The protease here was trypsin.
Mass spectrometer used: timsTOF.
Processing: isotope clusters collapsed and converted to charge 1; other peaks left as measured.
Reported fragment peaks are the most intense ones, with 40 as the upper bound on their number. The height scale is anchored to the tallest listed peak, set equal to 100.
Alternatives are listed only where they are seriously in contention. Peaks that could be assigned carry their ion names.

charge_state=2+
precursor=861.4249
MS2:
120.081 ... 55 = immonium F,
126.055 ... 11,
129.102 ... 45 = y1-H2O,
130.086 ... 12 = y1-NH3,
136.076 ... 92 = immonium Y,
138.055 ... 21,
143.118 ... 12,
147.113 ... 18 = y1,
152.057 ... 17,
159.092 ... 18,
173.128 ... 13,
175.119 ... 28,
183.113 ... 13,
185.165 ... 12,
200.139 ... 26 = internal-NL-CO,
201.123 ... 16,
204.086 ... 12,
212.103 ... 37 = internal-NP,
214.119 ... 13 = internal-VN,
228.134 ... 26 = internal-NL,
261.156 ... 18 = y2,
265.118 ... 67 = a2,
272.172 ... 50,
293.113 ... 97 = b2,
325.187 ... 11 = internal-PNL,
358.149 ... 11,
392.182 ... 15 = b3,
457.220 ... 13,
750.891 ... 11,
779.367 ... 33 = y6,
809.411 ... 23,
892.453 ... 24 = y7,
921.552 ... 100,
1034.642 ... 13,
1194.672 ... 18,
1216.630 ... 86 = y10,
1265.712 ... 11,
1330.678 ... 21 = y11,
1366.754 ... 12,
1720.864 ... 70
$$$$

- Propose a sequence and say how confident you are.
  YEVNPNLINQFENK
How sure: secure, 99%

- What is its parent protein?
  CTP synthase 2 (Ctps2, P70303), residues 482 to 495.

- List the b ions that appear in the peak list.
  b2 and b3.